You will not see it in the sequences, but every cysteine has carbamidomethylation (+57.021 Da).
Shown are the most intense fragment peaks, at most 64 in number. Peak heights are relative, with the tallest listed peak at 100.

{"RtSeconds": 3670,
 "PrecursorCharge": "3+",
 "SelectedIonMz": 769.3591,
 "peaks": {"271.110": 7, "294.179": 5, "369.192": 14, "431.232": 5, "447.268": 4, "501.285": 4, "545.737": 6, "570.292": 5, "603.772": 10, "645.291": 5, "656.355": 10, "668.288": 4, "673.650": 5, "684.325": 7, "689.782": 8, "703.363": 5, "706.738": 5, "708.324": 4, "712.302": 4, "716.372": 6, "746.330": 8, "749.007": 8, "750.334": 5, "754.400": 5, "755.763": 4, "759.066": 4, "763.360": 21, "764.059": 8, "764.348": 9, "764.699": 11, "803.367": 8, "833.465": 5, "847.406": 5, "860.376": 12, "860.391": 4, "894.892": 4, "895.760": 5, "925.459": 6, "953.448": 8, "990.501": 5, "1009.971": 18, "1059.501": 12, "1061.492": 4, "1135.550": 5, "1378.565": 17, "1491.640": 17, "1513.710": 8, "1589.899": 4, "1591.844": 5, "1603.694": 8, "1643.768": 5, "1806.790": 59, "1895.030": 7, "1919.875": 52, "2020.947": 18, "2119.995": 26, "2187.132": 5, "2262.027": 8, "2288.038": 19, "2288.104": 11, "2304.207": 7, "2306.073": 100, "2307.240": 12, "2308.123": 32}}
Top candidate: WTVLSDILGDEDHLGDMDFK [90%]
Modifications: none
Formula: C102H152N24O35S
Intensity explained: 52%
Bond coverage: 9 of 19
Protein: Polyribonucleotide nucleotidyltransferase (pnp, A0A3M7TIS5)
Organism: Chryseobacterium nematophagum
Measured neutral mass: 2305.055 Da
Interpreted peaks: y(2) at 294.18 | b(3)-H2O at 369.19 | y(18)+++ at 673.65 | b(6)-H2O at 684.33 | y(12)++ at 689.78 | y(6) at 712.30 | y(13)++ at 746.33 | prec-H2O+++ at 763.36 | y(15)++ at 860.38 | y(16)-H2O++ at 894.89 | y(18)++ at 1009.97 | y(12) at 1378.57 | y(13) at 1491.64 | y(16) at 1806.79 | y(17) at 1919.88 | y(19) at 2120.00 | prec at 2306.07

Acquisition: The sample originates from Chryseobacterium nematophagum. Conditions of this sample: material: culture supernatant (secreted proteins); time: overnight culture; extract: TCA precipitation. Cleaved with trypsin. Instrument: timsTOF HT.